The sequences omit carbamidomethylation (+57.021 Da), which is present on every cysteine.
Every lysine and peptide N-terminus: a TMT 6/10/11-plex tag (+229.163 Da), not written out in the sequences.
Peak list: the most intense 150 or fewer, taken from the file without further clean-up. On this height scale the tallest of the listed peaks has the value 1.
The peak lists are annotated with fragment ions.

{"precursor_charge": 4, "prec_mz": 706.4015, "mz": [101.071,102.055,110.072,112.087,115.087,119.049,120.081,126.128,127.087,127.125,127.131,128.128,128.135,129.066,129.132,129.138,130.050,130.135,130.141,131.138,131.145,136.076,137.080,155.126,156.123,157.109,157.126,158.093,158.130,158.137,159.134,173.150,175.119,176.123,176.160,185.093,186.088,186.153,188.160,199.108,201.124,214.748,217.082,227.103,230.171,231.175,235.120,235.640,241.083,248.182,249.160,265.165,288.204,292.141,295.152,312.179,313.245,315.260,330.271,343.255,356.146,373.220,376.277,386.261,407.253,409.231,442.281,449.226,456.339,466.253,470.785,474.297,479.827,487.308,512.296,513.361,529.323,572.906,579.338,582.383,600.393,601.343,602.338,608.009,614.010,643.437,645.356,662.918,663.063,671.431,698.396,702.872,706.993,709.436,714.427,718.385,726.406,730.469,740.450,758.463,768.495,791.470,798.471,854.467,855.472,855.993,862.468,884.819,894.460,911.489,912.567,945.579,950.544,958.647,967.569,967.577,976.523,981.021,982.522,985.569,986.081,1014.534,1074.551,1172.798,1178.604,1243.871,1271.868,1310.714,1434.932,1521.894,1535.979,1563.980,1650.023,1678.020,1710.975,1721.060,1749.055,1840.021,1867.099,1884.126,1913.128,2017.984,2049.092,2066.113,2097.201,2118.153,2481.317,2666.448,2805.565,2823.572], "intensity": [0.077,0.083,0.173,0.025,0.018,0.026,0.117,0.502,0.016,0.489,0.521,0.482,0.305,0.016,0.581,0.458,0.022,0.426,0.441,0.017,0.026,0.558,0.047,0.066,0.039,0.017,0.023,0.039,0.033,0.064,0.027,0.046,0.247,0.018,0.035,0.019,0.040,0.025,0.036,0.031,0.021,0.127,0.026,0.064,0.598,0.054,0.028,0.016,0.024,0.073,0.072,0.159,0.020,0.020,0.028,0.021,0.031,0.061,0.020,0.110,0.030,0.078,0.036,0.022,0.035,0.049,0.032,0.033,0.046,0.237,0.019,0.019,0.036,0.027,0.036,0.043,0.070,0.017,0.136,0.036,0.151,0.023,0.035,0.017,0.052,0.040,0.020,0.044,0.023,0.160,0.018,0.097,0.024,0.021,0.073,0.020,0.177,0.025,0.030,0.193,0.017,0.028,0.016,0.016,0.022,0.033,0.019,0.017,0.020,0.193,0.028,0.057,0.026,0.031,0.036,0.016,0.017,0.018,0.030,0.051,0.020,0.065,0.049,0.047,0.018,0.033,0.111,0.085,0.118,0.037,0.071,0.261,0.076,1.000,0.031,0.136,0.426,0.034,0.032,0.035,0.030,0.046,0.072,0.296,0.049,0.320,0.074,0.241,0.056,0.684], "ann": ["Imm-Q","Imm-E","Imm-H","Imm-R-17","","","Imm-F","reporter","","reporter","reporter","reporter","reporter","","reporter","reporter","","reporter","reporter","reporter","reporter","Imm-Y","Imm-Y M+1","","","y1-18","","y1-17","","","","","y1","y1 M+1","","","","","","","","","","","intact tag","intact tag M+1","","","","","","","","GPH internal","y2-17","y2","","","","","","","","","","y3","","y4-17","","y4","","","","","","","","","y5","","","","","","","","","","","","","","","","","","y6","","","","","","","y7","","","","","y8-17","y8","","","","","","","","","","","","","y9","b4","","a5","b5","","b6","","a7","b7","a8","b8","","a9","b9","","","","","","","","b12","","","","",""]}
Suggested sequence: EKKVVYENAYGQFIGPHR
Posterior probability: 0.99
Competing matches: none close
Modifications: only the fixed ones
Precursor mass error: -2.8 ppm
Share of listed intensity explained: 63%
Bond coverage: 14 of 17
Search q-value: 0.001
Protein: Thioredoxin reductase 1, cytoplasmic (TXNRD1, Q16881)
Order not shown by the fragments: E1-V4

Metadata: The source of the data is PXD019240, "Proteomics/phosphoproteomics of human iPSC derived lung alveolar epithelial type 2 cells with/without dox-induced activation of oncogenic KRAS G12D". Source species: Homo sapiens. Proteolysis: trypsin. The peptides were measured on Q Exactive HF-X. Processing: isotope clusters collapsed and converted to charge 1; other peaks left as measured.